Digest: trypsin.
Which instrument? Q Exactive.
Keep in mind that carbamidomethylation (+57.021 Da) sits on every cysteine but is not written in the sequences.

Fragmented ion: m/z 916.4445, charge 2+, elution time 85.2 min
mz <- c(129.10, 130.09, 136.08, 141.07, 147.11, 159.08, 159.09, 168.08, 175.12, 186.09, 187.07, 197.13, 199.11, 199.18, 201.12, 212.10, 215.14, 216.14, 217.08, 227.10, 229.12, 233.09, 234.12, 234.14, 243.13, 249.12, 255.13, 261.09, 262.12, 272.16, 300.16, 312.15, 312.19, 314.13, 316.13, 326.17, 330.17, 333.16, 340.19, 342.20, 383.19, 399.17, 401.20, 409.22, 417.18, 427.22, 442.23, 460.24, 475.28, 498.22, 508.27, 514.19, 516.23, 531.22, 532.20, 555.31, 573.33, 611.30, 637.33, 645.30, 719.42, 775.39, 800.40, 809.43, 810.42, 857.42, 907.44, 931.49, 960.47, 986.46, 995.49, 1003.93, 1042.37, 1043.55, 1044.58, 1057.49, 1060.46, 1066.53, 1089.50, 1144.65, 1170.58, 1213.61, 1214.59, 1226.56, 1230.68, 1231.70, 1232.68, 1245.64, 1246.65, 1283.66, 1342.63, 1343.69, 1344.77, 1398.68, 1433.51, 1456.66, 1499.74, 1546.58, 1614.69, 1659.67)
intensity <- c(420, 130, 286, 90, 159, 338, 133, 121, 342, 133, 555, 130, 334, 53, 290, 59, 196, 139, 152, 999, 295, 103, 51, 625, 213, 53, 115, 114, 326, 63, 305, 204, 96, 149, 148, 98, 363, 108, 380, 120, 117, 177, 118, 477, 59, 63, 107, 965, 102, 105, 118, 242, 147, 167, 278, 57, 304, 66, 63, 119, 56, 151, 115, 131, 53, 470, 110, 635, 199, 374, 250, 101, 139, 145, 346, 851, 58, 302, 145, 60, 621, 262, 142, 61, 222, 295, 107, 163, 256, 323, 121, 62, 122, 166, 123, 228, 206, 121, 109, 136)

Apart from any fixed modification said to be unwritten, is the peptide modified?
No modifications to list.

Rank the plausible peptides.
QGFTDLLAEGYIDSFR
Posterior probability: 0.99
Also possible: nothing close

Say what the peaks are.
ion	m/z
immonium Y	136.08
b2-H2O	168.08
y1	175.12
b2	186.09
TDL-H2O internal	312.15
b3-NH3	316.13
TDL internal	330.17
b3	333.16
DLL internal	342.20
y3	409.22
b4-NH3	417.18
b5-H2O	531.22
b5-NH3	532.20
y5	637.33
b6-NH3	645.30
b7	775.39
y6	800.40
y7	857.42
precursor-H2O^2	907.44
y8	986.46
y9	1057.49
y10	1170.58
y11	1283.66
y12	1398.68
y13	1499.74
Probably mixed in: FNINEFAGEWFTVTR, 2+, precursor 915.94. Ions: b2 262.12, y6 809.43, y9 1066.53, y10 1213.61, b12 1456.66